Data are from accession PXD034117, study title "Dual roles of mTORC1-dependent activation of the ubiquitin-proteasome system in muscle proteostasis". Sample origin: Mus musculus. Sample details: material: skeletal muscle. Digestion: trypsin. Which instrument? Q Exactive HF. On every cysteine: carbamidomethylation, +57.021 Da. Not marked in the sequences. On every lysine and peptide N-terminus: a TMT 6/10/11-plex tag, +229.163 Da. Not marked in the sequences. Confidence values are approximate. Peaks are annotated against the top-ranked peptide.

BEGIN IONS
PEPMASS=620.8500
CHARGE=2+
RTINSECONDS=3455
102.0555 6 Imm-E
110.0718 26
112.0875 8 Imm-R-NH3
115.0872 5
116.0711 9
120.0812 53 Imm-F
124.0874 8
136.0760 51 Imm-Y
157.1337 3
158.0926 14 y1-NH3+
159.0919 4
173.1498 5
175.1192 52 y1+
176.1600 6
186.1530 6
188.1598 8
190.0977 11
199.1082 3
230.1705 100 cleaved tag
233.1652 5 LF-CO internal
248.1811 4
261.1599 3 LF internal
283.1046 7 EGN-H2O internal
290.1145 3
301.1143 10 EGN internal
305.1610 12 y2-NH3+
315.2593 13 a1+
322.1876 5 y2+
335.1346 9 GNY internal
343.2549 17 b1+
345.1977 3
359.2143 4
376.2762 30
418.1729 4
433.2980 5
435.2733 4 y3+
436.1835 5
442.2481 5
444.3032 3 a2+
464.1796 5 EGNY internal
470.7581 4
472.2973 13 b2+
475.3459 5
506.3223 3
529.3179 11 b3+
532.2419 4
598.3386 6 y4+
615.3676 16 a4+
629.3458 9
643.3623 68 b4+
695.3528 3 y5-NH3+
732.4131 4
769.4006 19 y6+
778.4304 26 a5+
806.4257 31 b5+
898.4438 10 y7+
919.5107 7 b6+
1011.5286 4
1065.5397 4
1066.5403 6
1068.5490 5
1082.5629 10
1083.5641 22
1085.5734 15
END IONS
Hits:
1. LEGNYLFR (firm, 99%)
PTMs: only the fixed ones; Chemical formula: C55[13C]4H90N13[15N]O15; Theoretical neutral mass: 1239.6815 Da; Precursor mass error: +3.2 ppm; Explained intensity: 70%; Cleavages seen: 7 of 7; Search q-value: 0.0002; Protein: Leucine-rich repeat-containing protein 20 (Lrrc20, Q8CI70); Protein positions: 81-88; Protein's organism: Mus musculus; Neutral mass: 1239.685 Da; Residues whose order the peaks leave open: none